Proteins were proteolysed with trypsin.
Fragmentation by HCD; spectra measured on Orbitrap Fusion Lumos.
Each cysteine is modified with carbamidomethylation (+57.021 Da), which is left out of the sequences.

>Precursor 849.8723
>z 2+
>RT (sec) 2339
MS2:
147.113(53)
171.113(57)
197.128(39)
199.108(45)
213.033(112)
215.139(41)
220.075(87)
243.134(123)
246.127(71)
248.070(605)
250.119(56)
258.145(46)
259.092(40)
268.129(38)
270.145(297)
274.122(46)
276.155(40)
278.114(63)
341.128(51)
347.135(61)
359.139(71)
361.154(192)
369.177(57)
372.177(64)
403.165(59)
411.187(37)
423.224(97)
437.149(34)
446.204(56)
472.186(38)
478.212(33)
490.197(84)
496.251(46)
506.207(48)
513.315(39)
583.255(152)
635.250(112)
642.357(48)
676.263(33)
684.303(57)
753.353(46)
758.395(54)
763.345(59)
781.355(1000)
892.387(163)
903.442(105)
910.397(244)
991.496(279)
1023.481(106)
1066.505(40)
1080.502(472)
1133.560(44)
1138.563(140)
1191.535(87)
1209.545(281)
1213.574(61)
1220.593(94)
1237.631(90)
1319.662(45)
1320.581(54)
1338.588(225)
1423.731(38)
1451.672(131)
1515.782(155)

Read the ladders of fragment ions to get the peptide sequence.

Converting the precursor at m/z 849.8723 (2+) to neutral mass gives 1697.730 Da.

y series from the C-terminal end, starting value H2O + H+ (19.018):
y1 147.113: +128.095 = K
y2 276.155: +129.042 = E
y3 423.224: +147.069 = F
y4 583.255: +160.031 = C(+57.02)
y5 684.303: +101.048 = T
y6 781.355: +97.052 = P
y7 910.397: +129.042 = E
y8 1023.481: +113.084 = L/I
y9 1080.502: +57.021 = G
y10 1209.545: +129.043 = E
y11 1338.588: +129.043 = E
y12 1451.672: +113.084 = L/I
Subtract the last y ion from the whole peptide (MH+): 247.07 = possibly C(+57.02) + S

b fragments, read from the N-terminus, starting with one proton (1.007):
b2 248.070: +247.063 = possibly C(+57.02) + S
b3 361.154: +113.084 = L/I
b4 490.197: +129.043 = E
b 676.263: +186.066 = possibly W, or A + D, or E + G

The steps fix {247.063}LEEGLEPTCFEK, where a mass stands for residues that they leave open. L = Leu or Ile.

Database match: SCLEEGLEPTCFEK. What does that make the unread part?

The gap of 247.063 is SC[+57.0215], calculated 247.063.
Peptide mass: 1697.728 Da (calculated).

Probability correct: 0.99
Interpreted peaks: 781.36 (y6); 248.07 (b2); 1080.50 (y9); 1209.55 (y10); 910.40 (y7); 1338.59 (y11); 361.15 (b3); 892.39 (y7-H2O); 583.26 (y4); 1451.67 (y12); 243.13 (int(LE)); 635.25 (int(PTCFE)); 1023.48 (y8); 423.22 (y3); 1191.54 (y10-H2O); 220.08 (a2); 490.20 (b4); 359.14 (int(PTC)); 246.13 (int(CL-CO)); 372.18 (int(LEE)); 763.35 (y6-H2O); 403.17 (int(CLE)); 684.30 (y5); 171.11 (int(GL)); 1320.58 (y11-H2O); 147.11 (y1); 341.13 (int(PTC-H2O)); 506.21 (int(PTCF)); 274.12 (int(CL)); 258.15 (y2-H2O); 199.11 (int(PT)); 215.14 (int(LE-CO)); 259.09 (int(EE)); 276.16 (y2); 472.19 (b4-H2O); 437.15 (int(CFE)); 676.26 (b6)